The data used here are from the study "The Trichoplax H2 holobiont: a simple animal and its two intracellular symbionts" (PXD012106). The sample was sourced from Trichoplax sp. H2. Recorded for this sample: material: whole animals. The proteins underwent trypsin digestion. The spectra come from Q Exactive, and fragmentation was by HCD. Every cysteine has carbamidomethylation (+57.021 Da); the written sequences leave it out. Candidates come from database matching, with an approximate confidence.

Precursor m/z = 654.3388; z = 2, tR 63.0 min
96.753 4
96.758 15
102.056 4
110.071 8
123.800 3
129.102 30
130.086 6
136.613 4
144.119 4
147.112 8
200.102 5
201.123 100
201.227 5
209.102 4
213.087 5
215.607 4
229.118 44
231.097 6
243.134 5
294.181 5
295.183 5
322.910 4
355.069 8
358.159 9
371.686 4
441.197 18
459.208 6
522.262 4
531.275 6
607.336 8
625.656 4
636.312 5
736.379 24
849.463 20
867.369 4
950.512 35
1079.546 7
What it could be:
1. DLETIETSSGKK	firm, 99%
Modifications: none; Theoretical neutral mass: 1306.6616 Da; Intensity explained: 78%; Bonds covered: 6 of 11; Source protein: Uncharacterized protein (TRIADDRAFT_32264, B3SAJ0); Neutral mass: 1306.663 Da
Ion assignments: E immonium 102.056, y1-H2O 129.102, y1-NH3 130.086, y1 147.112, a2 201.123, int(ET-H2O) 213.087, b2 229.118, int(ET) 231.097, int(LE) 243.134, b3 358.159, b4-H2O 441.197, b4 459.208, y10-H2O++ 531.275, y6 607.336, y7 736.379, y8 849.463, y9 950.512, y10 1079.546